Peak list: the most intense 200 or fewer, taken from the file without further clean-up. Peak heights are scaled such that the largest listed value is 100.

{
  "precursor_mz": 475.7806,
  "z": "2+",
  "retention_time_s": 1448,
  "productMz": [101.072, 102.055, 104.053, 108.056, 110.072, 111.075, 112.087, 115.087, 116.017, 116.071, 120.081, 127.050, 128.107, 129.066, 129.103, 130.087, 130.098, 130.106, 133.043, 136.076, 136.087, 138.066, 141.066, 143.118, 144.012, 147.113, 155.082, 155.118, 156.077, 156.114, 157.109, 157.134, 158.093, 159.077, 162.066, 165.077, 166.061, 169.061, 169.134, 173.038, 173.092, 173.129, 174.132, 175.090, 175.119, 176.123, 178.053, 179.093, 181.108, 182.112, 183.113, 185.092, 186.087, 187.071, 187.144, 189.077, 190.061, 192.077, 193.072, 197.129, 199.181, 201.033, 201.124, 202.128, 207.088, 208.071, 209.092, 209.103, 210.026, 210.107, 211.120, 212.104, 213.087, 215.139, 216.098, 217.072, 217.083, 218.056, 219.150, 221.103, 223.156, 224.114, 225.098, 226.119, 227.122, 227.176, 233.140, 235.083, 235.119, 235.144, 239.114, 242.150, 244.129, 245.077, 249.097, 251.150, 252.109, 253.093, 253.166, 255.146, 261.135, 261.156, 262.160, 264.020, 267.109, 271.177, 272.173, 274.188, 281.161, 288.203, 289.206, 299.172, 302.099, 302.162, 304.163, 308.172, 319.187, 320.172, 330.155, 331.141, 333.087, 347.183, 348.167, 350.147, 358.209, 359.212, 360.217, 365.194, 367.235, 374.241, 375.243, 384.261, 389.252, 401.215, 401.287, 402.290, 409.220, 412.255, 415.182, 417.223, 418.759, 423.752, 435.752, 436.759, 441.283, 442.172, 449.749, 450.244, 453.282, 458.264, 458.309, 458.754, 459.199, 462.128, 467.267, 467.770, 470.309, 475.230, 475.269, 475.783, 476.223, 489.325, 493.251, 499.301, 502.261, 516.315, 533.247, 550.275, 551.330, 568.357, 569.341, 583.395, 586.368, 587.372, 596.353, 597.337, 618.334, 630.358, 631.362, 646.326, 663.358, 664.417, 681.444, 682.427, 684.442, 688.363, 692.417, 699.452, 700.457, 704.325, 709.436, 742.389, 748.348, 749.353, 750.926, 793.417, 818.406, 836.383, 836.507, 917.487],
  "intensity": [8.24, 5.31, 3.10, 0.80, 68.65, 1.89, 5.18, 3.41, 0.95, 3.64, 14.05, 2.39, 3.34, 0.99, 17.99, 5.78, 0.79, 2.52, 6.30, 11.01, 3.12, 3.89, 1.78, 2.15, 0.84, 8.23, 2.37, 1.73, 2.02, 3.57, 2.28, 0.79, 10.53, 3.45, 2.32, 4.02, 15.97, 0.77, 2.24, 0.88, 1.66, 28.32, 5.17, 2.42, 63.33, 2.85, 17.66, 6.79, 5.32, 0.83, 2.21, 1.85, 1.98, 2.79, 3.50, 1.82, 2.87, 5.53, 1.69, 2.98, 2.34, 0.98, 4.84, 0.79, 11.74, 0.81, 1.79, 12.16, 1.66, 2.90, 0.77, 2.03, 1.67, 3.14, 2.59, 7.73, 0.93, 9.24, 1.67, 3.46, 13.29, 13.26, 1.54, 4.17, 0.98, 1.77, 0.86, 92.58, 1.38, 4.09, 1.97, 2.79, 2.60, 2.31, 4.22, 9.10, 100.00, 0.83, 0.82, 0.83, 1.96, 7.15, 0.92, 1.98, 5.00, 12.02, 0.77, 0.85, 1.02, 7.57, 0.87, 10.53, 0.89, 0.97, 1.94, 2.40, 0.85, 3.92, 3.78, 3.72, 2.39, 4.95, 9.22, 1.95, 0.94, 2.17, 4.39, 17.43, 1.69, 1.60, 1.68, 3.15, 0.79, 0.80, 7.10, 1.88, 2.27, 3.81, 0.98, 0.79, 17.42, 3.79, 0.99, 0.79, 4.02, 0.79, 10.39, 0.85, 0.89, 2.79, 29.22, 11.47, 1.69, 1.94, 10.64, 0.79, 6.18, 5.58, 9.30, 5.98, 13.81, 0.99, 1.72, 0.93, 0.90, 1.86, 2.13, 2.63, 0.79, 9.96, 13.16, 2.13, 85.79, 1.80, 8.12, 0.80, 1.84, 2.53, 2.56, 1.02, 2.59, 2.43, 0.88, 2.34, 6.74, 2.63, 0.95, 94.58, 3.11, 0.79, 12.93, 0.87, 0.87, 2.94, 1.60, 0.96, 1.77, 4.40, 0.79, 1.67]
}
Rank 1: NHIQGIIR - very high
Modifications: none
Calculated mass: 949.5457 Da
Matched intensity: 58%
Neutral mass: 949.547 Da
Residues the ladder does not order: none
Annotation:
175.119 y1
288.203 y2
401.287 y3
458.309 y4
586.368 y5
699.452 y6
836.507 y7
418.759 y7(2+)
252.109 b2
365.194 b3
493.251 b4
550.275 b5
663.358 b6
157.109 y1-H2O
158.093 y1-NH3
271.177 y2-NH3
384.261 y3-NH3
441.283 y4-NH3
569.341 y5-NH3
682.427 y6-NH3
235.083 b2-NH3
347.183 b3-H2O
348.167 b3-NH3
533.247 b5-NH3
646.326 b6-NH3
224.114 a2
467.267 prec-NH3(2+)
475.783 prec(2+)
186.087 int. QG
199.181 int. II-CO
223.156 int. HI-CO
227.176 int. II
242.150 int. IQ
251.150 int. HI
299.172 int. IQG
412.255 int. IQGI
101.072 imm Q
110.072 imm H
112.087 imm R-NH3
111.075 imm H M+1
176.123 y1 M+1
289.206 y2 M+1
402.290 y3 M+1
467.770 prec-NH3(2+) M+1
587.372 y5 M+1
700.457 y6 M+1

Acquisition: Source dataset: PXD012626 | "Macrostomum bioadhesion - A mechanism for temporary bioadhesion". Organism(s): Macrostomum lignano. Sample conditions: strain: DV1; material: tail tissue; extract: deglycosylated. Digested with trypsin. MS instrument: Q Exactive | fragmentation: HCD.